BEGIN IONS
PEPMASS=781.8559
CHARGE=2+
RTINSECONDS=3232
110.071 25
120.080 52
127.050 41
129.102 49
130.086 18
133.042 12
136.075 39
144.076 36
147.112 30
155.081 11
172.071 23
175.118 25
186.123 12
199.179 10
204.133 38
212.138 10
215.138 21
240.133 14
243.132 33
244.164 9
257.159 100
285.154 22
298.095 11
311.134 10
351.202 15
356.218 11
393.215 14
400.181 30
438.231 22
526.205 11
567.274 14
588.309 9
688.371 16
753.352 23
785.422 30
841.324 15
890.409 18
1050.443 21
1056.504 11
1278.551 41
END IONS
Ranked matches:
  (+57.02)-NIDIC(+57.02)HWESFGK | 90%
PTMs: carbamidomethylation on the N-terminus and carbamidomethylation on C5; Theoretical neutral mass: 1561.6984 Da; Matched intensity: 65%; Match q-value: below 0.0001; From protein: phosphoserine transaminase (PTTT1_LOCUS269, A0A8J9WZU8); Protein positions: 82-93; Taxon: Phaeodactylum tricornutum; Residues the ladder does not order: none
Peaks accounted for:
110.071: Imm-H
120.080: Imm-F
129.102: y1-H2O
130.086: y1-NH3
133.042: Imm-C(cam)
144.076: a1
147.112: y1
172.071: b1
186.123: y2-H2O
204.133: y2
257.159: a2
285.154: b2
298.095: int C(+57.02)H
351.202: y3
400.181: b3
438.231: y4
526.205: int DIC(+57.02)H
567.274: y5
753.352: y6
890.409: y7
1050.443: y8
1278.551: y10

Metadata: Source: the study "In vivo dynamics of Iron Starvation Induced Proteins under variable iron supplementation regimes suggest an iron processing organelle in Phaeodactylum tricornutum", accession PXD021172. The sample was prepared from Phaeodactylum tricornutum. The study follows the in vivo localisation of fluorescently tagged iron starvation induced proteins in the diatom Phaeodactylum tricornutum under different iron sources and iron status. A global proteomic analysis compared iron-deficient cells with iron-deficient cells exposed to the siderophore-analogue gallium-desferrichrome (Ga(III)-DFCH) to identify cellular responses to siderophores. Experimental condition: material: cells. Protein digestion was performed with trypsin. The instrument was Q Exactive Plus.